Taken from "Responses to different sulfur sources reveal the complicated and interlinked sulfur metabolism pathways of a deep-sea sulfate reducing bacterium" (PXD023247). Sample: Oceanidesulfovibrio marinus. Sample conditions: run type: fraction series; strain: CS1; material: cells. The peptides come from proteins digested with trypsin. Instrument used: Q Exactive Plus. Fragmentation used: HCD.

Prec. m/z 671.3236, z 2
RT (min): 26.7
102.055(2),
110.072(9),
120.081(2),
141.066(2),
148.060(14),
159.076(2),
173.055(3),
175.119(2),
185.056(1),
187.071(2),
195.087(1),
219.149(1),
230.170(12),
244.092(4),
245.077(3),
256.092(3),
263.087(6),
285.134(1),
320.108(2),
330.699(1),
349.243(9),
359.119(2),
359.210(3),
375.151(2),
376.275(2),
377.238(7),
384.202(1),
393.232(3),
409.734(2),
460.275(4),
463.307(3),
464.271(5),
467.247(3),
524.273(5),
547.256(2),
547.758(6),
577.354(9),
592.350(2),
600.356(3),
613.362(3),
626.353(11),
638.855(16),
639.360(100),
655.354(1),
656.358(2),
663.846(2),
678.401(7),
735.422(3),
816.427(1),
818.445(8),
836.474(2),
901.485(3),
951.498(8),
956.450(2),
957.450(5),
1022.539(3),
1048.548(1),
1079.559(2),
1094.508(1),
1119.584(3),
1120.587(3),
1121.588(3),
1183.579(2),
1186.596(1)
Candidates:
  [TMT6plex]-YALTGTDAGDE: almost certain, 99%
Calculated monoisotopic mass: 1340.6299 Da
Mass error: +2.1 ppm
Explained intensity: 26%
Backbone bonds with an ion: 10 of 10
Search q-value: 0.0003
Precursor neutral mass: 1340.633 Da
Fragment annotation: Imm-E (102.055) | y1+ (148.060) | intact tag (230.170) | int. DAG (244.092) | y2-H2O+ (245.077) | y2+ (263.087) | y3+ (320.108) | int. DAGD (359.119) | int. TGTD (375.151) | b1+ (393.232) | b2+ (464.271) | b3+ (577.354) | b4+ (678.401) | b5+ (735.422) | b6+ (836.474) | b7+ (951.498) | b8+ (1022.539) | b9+ (1079.559)